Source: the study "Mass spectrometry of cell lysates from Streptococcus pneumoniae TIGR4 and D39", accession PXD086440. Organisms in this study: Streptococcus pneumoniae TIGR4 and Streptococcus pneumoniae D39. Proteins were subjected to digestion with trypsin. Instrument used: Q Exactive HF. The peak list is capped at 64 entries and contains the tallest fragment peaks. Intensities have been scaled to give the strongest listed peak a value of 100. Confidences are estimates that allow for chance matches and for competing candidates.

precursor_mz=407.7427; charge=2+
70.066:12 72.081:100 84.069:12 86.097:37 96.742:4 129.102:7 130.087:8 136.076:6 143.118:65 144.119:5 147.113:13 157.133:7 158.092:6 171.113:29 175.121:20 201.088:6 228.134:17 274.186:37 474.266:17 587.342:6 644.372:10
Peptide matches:
1) VAGIAEVR (prob. 99%)
Matched intensity: 81% | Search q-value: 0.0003 | Protein match: DNA topoisomerase 4 subunit A (parC, P72525) | Residues: 281-288 | Species: Streptococcus pneumoniae | Residues the ladder does not order: V1-A2, A5-E6
Explained peaks:
* 175.12 = y1 +R
* 274.19 = y2 +V
* 474.27 = y4 +AE
* 644.37 = y6 +GI
* 171.11 = b2 +VA
* 228.13 = b3 +G
* 158.09 = y1-NH3
* 143.12 = a2
* 201.09 = AE internal
* 72.08 = imm(V)
* 86.10 = imm(L/I)